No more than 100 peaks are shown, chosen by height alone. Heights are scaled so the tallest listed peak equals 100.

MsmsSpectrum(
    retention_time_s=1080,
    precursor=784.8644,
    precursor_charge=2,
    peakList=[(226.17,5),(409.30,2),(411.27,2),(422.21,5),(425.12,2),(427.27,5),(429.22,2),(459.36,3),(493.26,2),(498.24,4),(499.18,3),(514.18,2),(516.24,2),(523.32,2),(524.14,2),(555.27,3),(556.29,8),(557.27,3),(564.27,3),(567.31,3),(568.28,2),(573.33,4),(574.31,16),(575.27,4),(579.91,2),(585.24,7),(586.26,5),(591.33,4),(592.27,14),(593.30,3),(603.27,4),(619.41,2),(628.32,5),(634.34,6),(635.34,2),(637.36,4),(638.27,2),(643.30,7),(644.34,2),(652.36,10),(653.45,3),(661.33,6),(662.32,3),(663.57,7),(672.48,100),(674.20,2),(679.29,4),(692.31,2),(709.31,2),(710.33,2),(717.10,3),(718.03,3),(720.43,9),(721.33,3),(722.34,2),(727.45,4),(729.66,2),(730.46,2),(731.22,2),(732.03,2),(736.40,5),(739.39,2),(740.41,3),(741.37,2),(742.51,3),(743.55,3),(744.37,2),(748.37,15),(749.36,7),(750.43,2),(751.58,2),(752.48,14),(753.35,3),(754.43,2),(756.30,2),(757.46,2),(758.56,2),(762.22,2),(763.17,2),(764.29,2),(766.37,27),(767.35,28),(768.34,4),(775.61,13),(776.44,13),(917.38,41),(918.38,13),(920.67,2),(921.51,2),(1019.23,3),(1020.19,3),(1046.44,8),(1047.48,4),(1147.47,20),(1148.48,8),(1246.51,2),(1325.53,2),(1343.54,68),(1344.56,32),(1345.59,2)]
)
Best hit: PQPVTEPQQC[Carbamidomethyl]C[Carbamidomethyl]PK (confidence 99%)
Modified residues: carbamidomethylation on C10 and carbamidomethylation on C11
Formula: C65H105N19O22S2
Bond coverage: 9 of 12
Observed mass: 1567.714 Da
Order not shown by the fragments: P3-V4, P12-K13
Fragment ions: 422.21 = b4; 523.32 = b5; 564.27 = y4; 574.31 = y9++; 634.34 = b6-H2O; 652.36 = b6; 653.45 = b6 M+1; 672.48 = y11++; 692.31 = y5; 736.40 = y12++; 749.36 = b7; 750.43 = b7 M+1; 775.61 = p-H2O++; 917.38 = y7; 918.38 = y7 M+1; 1046.44 = y8; 1047.48 = y8 M+1; 1147.47 = y9; 1325.53 = b11; 1343.54 = y11; 1344.56 = y11 M+1

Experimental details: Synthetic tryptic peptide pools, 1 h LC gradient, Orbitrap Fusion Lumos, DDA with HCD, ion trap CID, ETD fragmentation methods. The sample: run type: standard; material: synthetic tryptic peptide pool. The spectra were recorded with CID fragmentation. Fragment masses are of low resolution, good to about 0.5 m/z. These are synthetic peptides, not a digest.